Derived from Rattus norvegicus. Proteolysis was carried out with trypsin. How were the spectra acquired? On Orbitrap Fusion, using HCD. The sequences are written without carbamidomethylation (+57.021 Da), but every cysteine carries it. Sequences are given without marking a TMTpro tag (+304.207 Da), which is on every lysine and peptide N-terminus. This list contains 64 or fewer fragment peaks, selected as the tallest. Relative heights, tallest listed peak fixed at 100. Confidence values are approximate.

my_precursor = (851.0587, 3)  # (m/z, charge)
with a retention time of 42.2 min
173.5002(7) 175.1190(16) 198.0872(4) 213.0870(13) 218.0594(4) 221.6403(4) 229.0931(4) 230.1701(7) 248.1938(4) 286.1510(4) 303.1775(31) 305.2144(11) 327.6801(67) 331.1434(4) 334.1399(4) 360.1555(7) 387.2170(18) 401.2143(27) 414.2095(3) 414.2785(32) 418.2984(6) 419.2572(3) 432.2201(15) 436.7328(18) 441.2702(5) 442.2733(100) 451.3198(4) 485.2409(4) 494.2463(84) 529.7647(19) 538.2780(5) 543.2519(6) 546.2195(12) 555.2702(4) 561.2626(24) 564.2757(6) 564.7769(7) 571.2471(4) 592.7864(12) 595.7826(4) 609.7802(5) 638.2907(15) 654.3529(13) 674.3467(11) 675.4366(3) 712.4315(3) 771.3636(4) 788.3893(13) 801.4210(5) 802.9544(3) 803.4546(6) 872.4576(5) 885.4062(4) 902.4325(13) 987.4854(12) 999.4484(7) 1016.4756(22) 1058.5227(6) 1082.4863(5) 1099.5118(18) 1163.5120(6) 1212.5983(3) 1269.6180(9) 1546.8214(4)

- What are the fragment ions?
  m/z 175.1190: y1 +R
m/z 303.1775: y2 +Q
m/z 432.2201: y3 +E
m/z 561.2626: y4 +E
m/z 674.3467: y5 +I
m/z 788.3893: y6 +N
m/z 902.4325: y7 +N
m/z 1016.4756: y8 +N
m/z 1163.5120: y9 +M[Oxidation]
m/z 442.2733: b1 +H
m/z 221.6403: b1++
m/z 654.3529: b3 +PD
m/z 327.6801: b3++
m/z 801.4210: b4 +F
m/z 401.2143: b4++
m/z 872.4576: b5 +A
m/z 436.7328: b5++
m/z 987.4854: b6 +D
m/z 494.2463: b6++
m/z 1058.5227: b7 +A
m/z 529.7647: b7++
m/z 609.7802: b8++ +C
m/z 638.2907: b9++ +G
m/z 286.1510: y2-NH3
m/z 414.2095: y3-H2O
m/z 543.2519: y4-H2O
m/z 771.3636: y6-NH3
m/z 885.4062: y7-NH3
m/z 999.4484: y8-NH3
m/z 1099.5118: y9-CH4SO
m/z 1212.5983: y10-CH4SO
m/z 1269.6180: y11-CH4SO
m/z 485.2409: b6-H2O++
m/z 414.2785: a1
m/z 213.0870: internal-PD
m/z 218.0594: internal-CG
m/z 229.0931: internal-NN
m/z 331.1434: internal-CGL
m/z 334.1399: internal-DFA
m/z 360.1555: internal-PDF
m/z 546.2195: internal-PDFAD
m/z 305.2144: cleaved tag

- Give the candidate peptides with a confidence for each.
  HPDFADACGLM[Oxidation]NNNIEEQR - near certain

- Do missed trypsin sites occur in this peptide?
  No, none.

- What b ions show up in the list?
  b1, b3, b4, b5, b6, b7, b8 and b9.

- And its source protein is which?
  Dynamin-1-like protein (Dnm1l, O35303), residues 511 to 529.